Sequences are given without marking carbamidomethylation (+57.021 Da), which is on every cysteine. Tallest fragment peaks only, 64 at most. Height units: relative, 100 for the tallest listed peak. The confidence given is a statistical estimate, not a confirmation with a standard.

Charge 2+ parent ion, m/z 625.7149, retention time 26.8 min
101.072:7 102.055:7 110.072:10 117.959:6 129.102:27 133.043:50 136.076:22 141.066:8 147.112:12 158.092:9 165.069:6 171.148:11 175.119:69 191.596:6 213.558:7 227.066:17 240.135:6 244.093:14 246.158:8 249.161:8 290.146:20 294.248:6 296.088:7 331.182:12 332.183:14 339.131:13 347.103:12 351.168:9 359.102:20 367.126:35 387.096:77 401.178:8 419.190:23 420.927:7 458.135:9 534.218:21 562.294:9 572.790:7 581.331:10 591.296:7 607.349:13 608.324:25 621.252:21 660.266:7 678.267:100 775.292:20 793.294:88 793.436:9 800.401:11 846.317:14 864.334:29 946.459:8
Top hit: [Gln->pyro-Glu]-QDCADGSDEDR (firm, 99%)
Monoisotopic mass: 1249.4153 Da; Precursor mass error: -0.1 ppm; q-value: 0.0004; Species: Mus musculus; Order taken from the database: Q1-D2
Fragment annotation:
101.07: imm(Q)
102.06: imm(E)
133.04: imm(C(cam))
158.09: y1-NH3
175.12: y1
227.07: b2
244.09: internal ADG
290.15: y2
347.10: internal DCA
359.10: a3
387.10: b3
401.18: y3-H2O
419.19: y3
458.14: b4
534.22: y4
621.25: y5
660.27: y6-H2O
678.27: y6
775.29: y7-H2O
793.29: y7
846.32: y8-H2O
864.33: y8

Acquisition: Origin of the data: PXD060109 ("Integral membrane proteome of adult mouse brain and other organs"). Species: Mus musculus. The digestion used trypsin.